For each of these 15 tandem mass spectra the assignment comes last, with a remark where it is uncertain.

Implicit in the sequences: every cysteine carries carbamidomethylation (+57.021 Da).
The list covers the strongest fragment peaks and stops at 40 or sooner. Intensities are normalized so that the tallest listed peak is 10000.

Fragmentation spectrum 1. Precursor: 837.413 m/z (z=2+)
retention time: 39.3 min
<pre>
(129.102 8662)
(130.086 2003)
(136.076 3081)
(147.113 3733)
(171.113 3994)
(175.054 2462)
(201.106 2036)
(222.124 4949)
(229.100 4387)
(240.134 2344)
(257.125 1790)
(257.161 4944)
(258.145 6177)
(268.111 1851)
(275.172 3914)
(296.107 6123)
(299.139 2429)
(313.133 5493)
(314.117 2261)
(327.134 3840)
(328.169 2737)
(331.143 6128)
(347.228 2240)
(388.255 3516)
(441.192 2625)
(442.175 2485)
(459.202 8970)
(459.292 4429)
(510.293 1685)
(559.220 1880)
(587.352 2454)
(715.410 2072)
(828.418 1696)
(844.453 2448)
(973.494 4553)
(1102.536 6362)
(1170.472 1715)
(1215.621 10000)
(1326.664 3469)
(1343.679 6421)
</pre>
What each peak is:
y_1 147.113
y_2 275.172
y_3 388.255
y_4 459.292
y_5 587.352
y_6 715.410
y_7 844.453
y_8 973.494
y_9 1102.536
y_10 1215.621
y_11 1343.679
b_2 331.143
b_3 459.202
y_1-H2O 129.102
y_1-NH3 130.086
y_2-H2O 257.161
y_2-NH3 258.145
y_11-NH3 1326.664
b_2-H2O 313.133
b_2-NH3 314.117
b_3-H2O 441.192
b_3-NH3 442.175
a_1 175.054
internal-QQ 257.125
What it could be:
1. [Acetyl]-CKQLEEEQQALQK - high, 99%

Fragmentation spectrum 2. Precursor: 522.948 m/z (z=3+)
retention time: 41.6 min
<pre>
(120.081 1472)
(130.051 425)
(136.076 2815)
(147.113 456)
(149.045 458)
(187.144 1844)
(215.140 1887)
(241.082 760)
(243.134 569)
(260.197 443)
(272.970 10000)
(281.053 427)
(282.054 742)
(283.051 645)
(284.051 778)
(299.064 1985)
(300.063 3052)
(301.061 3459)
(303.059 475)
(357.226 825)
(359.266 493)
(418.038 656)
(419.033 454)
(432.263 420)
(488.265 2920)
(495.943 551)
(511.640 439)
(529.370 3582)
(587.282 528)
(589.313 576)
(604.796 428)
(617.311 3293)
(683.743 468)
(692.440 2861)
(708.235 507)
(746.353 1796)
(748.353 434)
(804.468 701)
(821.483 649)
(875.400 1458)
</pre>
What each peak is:
y_1 147.113
y_2 260.197
y_3 359.266
y_5 529.370
y_6 692.440
y_7 821.483
b_3 357.226
b_4 488.265
b_5 617.311
b_6 746.353
b_7 875.400
b_10++ 604.796
b_2-NH3++ 120.081
a_5 589.313
immonium Y 136.076
What it could be:
1. RVTMEEEYGLVLK - fairly high, 90%

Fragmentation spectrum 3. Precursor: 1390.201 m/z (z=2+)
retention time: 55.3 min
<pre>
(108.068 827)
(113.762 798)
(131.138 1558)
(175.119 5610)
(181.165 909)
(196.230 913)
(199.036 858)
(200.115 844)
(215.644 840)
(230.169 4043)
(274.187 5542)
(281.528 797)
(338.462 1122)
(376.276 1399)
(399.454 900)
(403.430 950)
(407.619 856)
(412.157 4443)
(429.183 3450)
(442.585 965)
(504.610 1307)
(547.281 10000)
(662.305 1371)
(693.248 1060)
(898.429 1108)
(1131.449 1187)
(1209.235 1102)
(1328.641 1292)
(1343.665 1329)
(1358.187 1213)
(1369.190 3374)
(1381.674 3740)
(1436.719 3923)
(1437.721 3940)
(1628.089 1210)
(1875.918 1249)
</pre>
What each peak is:
y_1 175.119
y_2 274.187
y_5 547.281
y_6 662.305
y_13 1436.719
b_1 200.115
b_3 429.183
b_11 1343.665
b_3-NH3 412.157
parent-NH3++ 1381.674
y_13 isotope 1437.721
What it could be:
1. [Carbamyl]-RNDFQLIGIQDGYLSLLQDSGEVR - fairly high, 90%

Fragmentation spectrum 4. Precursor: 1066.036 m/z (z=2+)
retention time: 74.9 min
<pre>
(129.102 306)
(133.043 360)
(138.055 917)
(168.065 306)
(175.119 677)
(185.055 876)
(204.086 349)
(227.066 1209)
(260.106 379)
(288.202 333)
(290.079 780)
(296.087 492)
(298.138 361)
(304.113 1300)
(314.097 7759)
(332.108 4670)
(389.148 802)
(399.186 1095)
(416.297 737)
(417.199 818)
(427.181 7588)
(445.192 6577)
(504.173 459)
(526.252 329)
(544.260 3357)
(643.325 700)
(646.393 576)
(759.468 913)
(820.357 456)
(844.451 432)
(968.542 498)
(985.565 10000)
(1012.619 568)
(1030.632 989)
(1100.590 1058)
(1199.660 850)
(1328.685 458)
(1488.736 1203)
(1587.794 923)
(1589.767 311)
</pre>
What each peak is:
y_1 175.119
y_2 288.202
y_3 416.297
y_6 759.468
y_8 985.565
y_9 1100.590
y_10 1199.660
y_12 1488.736
y_13 1587.794
b_3 332.108
b_4 445.192
b_5 544.260
b_6 643.325
y_8-NH3 968.542
b_2-H2O 227.066
b_3-H2O 314.097
b_4-H2O 427.181
b_5-H2O 526.252
a_3 304.113
a_4 417.199
internal-VC 260.106
internal-CE 290.079
internal-VCE 389.148
internal-CEVD 504.173
immonium C(cam) 133.043
What it could be:
1. [Acetyl]-SDSLVVCEVDPELTEKLR - high, 99%

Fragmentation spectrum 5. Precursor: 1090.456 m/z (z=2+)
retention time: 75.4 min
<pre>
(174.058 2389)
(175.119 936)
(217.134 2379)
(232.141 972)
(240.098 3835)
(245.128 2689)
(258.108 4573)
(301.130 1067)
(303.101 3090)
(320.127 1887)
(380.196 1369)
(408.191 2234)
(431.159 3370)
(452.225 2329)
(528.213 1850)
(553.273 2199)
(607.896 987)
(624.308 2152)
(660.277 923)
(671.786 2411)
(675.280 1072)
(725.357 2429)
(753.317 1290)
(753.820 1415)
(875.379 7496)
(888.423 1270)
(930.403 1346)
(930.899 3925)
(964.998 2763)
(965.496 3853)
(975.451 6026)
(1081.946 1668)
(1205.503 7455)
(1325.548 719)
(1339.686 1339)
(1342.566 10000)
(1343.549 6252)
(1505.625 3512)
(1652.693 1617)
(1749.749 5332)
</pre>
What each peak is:
y_1 175.119
y_2 232.141
y_4 452.225
y_5 553.273
y_6 624.308
y_7 725.357
y_8 888.423
y_9 975.451
y_11 1205.503
y_12 1342.566
y_12++ 671.786
y_13 1505.625
y_13++ 753.317
y_14 1652.693
y_15 1749.749
y_15++ 875.379
b_1 174.058
b_2 303.101
b_3 431.159
b_4 528.213
b_5 675.280
y_12-NH3 1325.548
y_16-H2O++ 930.403
y_16-NH3++ 930.899
parent-NH3++ 1081.946
internal-PF-CO 217.134
internal-EQ-H2O 240.098
internal-PF 245.128
internal-EQ 258.108
internal-YH 301.130
internal-PFY 408.191
internal-PFYHD 660.277
y_13++ isotope 753.820
What it could be:
1. [Acetyl]-MEQPFYHDDSYTATGYGR - high, 99%

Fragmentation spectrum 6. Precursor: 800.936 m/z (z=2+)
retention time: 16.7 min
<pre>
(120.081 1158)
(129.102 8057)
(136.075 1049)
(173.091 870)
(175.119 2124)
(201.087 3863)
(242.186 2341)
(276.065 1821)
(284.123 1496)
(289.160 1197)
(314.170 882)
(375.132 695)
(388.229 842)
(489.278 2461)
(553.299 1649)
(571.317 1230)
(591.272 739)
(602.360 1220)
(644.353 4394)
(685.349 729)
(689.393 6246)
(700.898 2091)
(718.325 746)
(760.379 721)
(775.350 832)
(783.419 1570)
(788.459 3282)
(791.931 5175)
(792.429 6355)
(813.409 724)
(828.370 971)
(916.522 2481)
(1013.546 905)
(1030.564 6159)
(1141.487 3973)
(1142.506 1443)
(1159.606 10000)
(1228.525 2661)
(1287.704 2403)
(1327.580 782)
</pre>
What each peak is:
y_1 175.119
y_2 289.160
y_3 388.229
y_4 489.278
y_5 602.360
y_6 689.393
y_7 788.459
y_8 916.522
y_9 1030.564
y_10 1159.606
y_11 1287.704
y_11++ 644.353
y_12++ 700.898
b_2 201.087
b_3 314.170
b_6 685.349
b_7 813.409
b_5-H2O 553.299
a_2 173.091
parent-H2O++ 791.931
parent-NH3++ 792.429
internal-LK 242.186
What it could be:
1. EALKENQVSLTVNR - high, 99%

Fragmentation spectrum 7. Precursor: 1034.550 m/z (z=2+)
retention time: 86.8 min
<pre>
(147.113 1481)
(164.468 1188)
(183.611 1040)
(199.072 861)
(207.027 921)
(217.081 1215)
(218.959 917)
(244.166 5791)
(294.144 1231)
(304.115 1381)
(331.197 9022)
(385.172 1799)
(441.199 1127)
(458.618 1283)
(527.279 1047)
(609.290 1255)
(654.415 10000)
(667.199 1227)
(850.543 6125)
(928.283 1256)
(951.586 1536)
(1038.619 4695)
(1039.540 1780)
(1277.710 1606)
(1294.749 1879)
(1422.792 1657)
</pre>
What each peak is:
y_1 147.113
y_2 244.166
y_3 331.197
y_6 654.415
y_8 850.543
y_9 951.586
y_10 1038.619
y_12 1294.749
y_13 1422.792
y_12-NH3 1277.710
b_4-H2O 441.199
internal-SE-H2O 199.072
internal-SE 217.081
internal-SES 304.115
What it could be:
1. ELSESVQQQSTPVPLISPK as its M+1 isotope - fairly high, 90%

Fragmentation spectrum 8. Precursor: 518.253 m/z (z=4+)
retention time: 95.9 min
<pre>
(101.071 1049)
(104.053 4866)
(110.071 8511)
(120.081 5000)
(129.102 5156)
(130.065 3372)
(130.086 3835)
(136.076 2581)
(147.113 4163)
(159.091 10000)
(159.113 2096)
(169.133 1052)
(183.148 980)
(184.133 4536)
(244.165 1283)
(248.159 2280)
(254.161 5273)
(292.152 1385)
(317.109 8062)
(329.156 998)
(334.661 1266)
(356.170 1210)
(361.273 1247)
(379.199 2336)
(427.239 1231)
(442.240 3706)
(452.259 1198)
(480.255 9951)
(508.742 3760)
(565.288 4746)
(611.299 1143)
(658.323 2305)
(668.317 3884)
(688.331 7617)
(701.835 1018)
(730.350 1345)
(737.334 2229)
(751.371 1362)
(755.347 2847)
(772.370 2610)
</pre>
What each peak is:
y_1 147.113
y_2 248.159
y_3 379.199
y_6 688.331
y_9++ 508.742
y_10++ 565.288
y_11++ 658.323
y_12++ 701.835
y_13++ 730.350
b_2 254.161
b_4 480.255
b_5 611.299
b_6 668.317
b_6++ 334.661
b_7 755.347
y_1-H2O 129.102
y_1-NH3 130.086
b_7-H2O 737.334
a_4 452.259
internal-GRD 329.156
internal-LGRD 442.240
immonium M 104.053
immonium W 159.091
What it could be:
1. PRPEMGSWLGRDPPDMTK - high, 99%

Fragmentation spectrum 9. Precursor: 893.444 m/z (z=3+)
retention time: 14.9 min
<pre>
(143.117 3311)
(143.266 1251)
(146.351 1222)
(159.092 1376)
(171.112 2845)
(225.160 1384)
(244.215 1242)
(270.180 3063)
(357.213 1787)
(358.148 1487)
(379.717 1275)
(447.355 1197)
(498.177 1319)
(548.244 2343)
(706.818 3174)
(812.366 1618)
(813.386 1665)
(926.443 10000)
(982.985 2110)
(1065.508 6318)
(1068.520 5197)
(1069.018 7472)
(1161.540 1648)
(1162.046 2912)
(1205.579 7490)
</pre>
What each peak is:
y_6 812.366
y_9 1065.508
y_16++ 926.443
y_17++ 982.985
y_19++ 1068.520
y_20++ 1161.540
b_2 171.112
b_3 270.180
b_4 357.213
a_2 143.117
internal-WGN 358.148
immonium W 159.092
y_19++ isotope 1069.018
y_20++ isotope 1162.046
What it could be:
1. GLVSWGNIPCGSKEKPGVYTNVCR - fairly high, 90%

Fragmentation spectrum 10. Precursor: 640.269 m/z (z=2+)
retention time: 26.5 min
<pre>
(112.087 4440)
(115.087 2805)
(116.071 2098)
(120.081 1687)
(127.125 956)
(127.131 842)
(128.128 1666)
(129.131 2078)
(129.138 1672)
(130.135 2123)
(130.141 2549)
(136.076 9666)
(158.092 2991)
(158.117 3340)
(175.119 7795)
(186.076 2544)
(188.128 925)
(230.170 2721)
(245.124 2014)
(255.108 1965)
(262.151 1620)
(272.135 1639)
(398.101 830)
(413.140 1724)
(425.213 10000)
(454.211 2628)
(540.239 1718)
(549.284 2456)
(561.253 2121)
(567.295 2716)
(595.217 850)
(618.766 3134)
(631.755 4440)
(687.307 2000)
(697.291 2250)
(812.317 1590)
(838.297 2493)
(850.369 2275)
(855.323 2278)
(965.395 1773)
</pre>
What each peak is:
y_1 175.119
y_2 262.151
y_3 425.213
y_4 540.239
y_5 687.307
y_6 850.369
y_7 965.395
y_8++ 561.253
b_6 855.323
y_1-NH3 158.092
y_2-NH3 245.124
b_3-NH3 413.140
b_6-NH3 838.297
parent-NH3++ 631.755
internal-RD 272.135
immonium R-NH3 112.087
immonium F 120.081
immonium Y 136.076
What it could be:
1. [Carbamyl]-DRDYFDYSR - high, 99%

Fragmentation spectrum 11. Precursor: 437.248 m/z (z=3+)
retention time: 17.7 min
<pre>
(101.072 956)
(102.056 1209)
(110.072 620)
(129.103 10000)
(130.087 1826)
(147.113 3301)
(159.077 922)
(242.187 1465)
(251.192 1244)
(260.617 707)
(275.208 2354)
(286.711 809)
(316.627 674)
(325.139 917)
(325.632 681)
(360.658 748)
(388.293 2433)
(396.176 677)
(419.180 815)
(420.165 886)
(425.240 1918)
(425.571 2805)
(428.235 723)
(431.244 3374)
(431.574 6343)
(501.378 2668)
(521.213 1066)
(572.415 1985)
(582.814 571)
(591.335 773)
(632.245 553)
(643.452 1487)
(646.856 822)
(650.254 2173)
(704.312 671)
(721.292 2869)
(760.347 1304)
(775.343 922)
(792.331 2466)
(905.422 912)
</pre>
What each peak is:
y_1 147.113
y_2 275.208
y_3 388.293
y_4 501.378
y_4++ 251.192
y_5 572.415
y_5++ 286.711
y_6 643.452
y_11++ 591.335
y_1-H2O 129.103
y_1-NH3 130.087
b_4-H2O 419.180
b_4-NH3 420.165
b_5-NH3 521.213
b_5-H2O++ 260.617
b_6-NH3 650.254
b_6-H2O++ 325.139
b_6-NH3++ 325.632
b_7-NH3 721.292
b_7-H2O++ 360.658
b_8-NH3 792.331
b_8-H2O++ 396.176
b_9-NH3 905.422
a_1 101.072
parent-H2O+++ 431.244
parent-NH3+++ 431.574
internal-LK 242.187
immonium E 102.056
immonium H 110.072
What it could be:
1. QGNHTEAALLKK - high, 99%

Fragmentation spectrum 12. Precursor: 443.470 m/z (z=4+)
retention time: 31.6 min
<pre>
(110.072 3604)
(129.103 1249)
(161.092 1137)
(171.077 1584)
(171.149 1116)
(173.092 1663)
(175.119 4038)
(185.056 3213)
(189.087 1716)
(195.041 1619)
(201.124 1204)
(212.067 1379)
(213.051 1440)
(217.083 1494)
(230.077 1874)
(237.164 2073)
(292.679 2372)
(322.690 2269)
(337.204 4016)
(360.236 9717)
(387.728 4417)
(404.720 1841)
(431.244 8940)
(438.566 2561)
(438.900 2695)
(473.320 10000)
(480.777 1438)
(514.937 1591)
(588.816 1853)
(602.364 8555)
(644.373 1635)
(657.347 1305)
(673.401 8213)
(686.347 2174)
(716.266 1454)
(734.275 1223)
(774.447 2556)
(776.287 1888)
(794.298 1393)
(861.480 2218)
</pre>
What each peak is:
y_1 175.119
y_3 360.236
y_4 473.320
y_4++ 237.164
y_5 602.364
y_6 673.401
y_6++ 337.204
y_7 774.447
y_7++ 387.728
y_8 861.480
y_8++ 431.244
y_9++ 480.777
y_11++ 588.816
y_12++ 657.347
y_12+++ 438.566
b_2 230.077
y_5-H2O++ 292.679
b_2-H2O 212.067
b_2-NH3 213.051
b_7-NH3 794.298
internal-ST-CO 161.092
internal-ST-H2O 171.077
internal-TA 173.092
internal-ST 189.087
internal-SE 217.083
immonium H 110.072
y_12+++ isotope 438.900
What it could be:
1. DNDIHSEVSTAELGKR - high, 99%

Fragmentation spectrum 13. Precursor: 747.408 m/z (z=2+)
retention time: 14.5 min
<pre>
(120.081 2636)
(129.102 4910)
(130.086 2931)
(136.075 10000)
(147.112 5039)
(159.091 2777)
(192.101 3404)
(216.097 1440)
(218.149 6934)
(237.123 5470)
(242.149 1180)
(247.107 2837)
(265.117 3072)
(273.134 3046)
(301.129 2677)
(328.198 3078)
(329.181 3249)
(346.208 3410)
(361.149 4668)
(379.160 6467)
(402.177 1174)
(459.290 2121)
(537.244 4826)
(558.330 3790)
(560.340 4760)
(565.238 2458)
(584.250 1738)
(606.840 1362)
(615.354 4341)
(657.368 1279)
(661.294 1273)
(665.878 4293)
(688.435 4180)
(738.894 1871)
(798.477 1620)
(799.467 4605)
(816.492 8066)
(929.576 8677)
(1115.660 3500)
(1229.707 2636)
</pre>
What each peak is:
y_1 147.112
y_2 218.149
y_3 346.208
y_4 459.290
y_5 560.340
y_6 688.435
y_7 816.492
y_8 929.576
y_9 1115.660
y_9++ 558.330
y_10 1229.707
y_10++ 615.354
y_11++ 665.878
b_2 265.117
b_3 379.160
b_4 565.238
y_1-H2O 129.102
y_1-NH3 130.086
y_3-H2O 328.198
y_3-NH3 329.181
y_7-H2O 798.477
y_7-NH3 799.467
y_10-NH3++ 606.840
y_11-NH3++ 657.368
b_2-H2O 247.107
b_3-H2O 361.149
b_5-NH3 661.294
a_2 237.123
a_4 537.244
parent-NH3++ 738.894
internal-TN 216.097
internal-IQ 242.149
internal-NW-CO 273.134
internal-NW 301.129
internal-TNW 402.177
immonium Y 136.075
immonium W 159.091
What it could be:
1. YTNWIQKTIQAK - high, 99%

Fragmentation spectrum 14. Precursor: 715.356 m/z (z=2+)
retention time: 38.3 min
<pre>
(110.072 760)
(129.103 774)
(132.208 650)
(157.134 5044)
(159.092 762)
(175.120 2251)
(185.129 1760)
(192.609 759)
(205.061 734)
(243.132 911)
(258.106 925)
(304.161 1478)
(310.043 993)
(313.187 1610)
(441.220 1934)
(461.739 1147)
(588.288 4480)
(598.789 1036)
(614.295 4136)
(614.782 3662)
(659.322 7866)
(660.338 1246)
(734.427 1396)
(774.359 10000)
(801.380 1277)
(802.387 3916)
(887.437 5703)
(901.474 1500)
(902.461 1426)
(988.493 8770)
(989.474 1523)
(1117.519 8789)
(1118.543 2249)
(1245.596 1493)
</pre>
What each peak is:
y_1 175.120
y_2 304.161
y_3 441.220
y_4 588.288
y_5 659.322
y_6 774.359
y_7 887.437
y_8 988.493
y_9 1117.519
y_10 1245.596
b_2 185.129
b_3 313.187
b_9 989.474
y_10-H2O++ 614.295
y_10-NH3++ 614.782
a_2 157.134
internal-QE 258.106
immonium H 110.072
What it could be:
1. ALQETIDAFHQ[Deamidated]R - high, 99%

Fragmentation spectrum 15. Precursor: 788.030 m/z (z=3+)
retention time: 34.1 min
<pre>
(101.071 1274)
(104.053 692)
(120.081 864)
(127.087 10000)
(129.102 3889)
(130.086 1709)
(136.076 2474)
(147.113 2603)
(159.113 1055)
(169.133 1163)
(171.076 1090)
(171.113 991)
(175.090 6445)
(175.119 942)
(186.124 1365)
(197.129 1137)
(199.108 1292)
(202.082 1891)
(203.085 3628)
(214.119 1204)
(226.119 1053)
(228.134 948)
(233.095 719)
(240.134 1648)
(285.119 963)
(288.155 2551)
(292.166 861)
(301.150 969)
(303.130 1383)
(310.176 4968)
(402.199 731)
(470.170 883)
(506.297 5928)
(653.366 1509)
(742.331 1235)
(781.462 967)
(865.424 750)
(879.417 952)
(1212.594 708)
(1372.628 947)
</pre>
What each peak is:
y_1 147.113
y_2 310.176
y_4 506.297
y_5 653.366
y_6 781.462
y_10 1212.594
y_11 1372.628
y_15++ 879.417
b_2 203.085
y_1-H2O 129.102
y_1-NH3 130.086
y_2-H2O 292.166
y_12-NH3++ 742.331
a_2 175.090
internal-PV-CO 169.133
internal-VA 171.113
internal-PV 197.129
internal-NS 202.082
internal-VQ 228.134
internal-MT 233.095
immonium Q 101.071
immonium M 104.053
immonium F 120.081
immonium Y 136.076
What it could be:
1. AMTSN[Deamidated]VASVQCDNSDKFPVYK - medium, 75%
2. AMTSNVASVQCDNSDKFPVYK as its M+1 isotope - very low, 5%
3. AMTSNVASVQ[Deamidated]CDNSDKFPVYK - very low, 5%

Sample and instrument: The sample originates from Homo sapiens. Proteolysis was carried out with trypsin. Fragmentation technique: HCD.